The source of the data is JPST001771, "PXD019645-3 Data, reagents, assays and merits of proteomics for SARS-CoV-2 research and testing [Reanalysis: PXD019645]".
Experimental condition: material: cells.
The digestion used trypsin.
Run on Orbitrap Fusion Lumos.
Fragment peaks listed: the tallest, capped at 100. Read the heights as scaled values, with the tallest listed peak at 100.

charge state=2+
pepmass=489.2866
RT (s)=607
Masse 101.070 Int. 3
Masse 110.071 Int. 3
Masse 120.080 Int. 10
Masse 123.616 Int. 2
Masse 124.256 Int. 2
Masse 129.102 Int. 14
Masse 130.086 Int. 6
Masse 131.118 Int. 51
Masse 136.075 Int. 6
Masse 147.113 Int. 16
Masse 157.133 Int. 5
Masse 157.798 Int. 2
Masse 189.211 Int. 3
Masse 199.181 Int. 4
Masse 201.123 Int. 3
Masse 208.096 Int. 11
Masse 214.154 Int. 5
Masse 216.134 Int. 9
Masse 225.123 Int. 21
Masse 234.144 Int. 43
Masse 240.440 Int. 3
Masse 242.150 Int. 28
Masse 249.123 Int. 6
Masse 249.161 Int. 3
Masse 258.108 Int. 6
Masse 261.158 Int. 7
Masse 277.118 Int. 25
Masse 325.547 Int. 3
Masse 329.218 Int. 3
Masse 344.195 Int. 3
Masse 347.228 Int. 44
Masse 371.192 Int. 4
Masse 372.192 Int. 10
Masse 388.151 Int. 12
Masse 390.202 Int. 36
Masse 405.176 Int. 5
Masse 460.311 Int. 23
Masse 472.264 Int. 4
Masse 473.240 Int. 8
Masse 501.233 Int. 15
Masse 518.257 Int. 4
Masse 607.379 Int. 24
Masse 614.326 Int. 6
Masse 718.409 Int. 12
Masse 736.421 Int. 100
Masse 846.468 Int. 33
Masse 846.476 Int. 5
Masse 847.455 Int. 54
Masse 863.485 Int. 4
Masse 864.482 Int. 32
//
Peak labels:
147.113	y1 +K
234.144	y2 +S
347.228	y3 +L
460.311	y4 +L
607.379	y5 +F
736.421	y6 +E
864.482	y7 +Q
242.150	b2 +LQ
371.192	b3 +E
518.257	b4 +F
129.102	y1-H2O
130.086	y1-NH3
216.134	y2-H2O
329.218	y3-H2O
718.409	y6-H2O
846.468	y7-H2O
847.455	y7-NH3
225.123	b2-NH3
501.233	b4-NH3
214.154	a2
201.123	LS internal
249.123	EF-CO internal
258.108	QE internal
261.158	FL internal
277.118	EF internal
372.192	EFL-H2O internal
390.202	EFL internal
405.176	QEF internal
101.070	immonium Q
120.080	immonium F
Possible sequences:
  LQEFLLSK: very strong
Mods: none
Formula: C46H76N10O13
Monoisotopic mass: 976.5593 Da
Error: -0.7 ppm
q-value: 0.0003
Residues the ladder does not order: none